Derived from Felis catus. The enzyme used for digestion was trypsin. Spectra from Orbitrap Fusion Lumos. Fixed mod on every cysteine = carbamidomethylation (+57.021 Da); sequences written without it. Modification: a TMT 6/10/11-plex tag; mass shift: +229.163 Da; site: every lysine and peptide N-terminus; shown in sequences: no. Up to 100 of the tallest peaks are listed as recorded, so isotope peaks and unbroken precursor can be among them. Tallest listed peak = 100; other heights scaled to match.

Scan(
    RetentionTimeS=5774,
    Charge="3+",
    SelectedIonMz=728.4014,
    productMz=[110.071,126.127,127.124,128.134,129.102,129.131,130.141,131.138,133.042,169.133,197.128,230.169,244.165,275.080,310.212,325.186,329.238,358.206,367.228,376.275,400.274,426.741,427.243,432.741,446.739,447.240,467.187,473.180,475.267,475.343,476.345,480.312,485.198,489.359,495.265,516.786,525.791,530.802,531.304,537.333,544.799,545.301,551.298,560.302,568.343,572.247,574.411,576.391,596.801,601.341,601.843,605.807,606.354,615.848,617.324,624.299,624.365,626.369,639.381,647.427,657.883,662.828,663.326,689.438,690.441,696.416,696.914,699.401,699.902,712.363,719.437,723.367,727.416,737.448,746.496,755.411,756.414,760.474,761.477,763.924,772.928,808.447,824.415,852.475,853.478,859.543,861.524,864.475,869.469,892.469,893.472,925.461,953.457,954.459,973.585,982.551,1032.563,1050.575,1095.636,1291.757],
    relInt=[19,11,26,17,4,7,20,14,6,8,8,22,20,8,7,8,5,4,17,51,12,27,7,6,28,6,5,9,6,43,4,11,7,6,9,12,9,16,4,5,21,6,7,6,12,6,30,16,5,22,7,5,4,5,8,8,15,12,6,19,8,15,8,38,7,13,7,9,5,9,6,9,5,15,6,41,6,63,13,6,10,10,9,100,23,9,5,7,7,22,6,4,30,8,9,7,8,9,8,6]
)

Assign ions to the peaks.
852.475: b6+, 760.474: y5+, 376.275: y1+, 475.343: y2+, 689.438: y4+, 574.411: y3+, 426.741: b6++, 127.124: reporter ion, 853.478: b6+ iso1, 230.169: whole tag, 130.141: reporter ion, 110.071: imm(H), 128.134: reporter ion, 367.228: b1+, 737.448: b5+, 624.365: b4+, 662.828: b10++, 131.138: reporter ion, 761.477: y5+ iso1, 516.786: b8-H2O++, 126.127: reporter ion, 480.312: b2+, 859.543: y6+, 525.791: b8++, 1050.575: b8+, 473.180: internal PTCN, 712.363: b11++, 973.585: y7+, 275.080: internal CN, 1032.563: b8-H2O+, 663.326: b10++ iso1, 690.441: y4+ iso1, 427.243: b6++ iso1, 129.131: reporter ion, 719.437: b5-H2O+, 133.042: imm(C(cam)), 572.247: internal PTCNV, 475.267: b7++, 537.333: b3+, 596.801: b9-H2O++, 605.807: b9++, 476.345: y2+ iso1, 606.354: b4-H2O+

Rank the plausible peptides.
HIGSIDPTCNVADVVK
Confidence in the match: 0.99

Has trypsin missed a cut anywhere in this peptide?
Count: 0.

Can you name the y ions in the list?
y1, y2, y3, y4, y5, y6 and y7.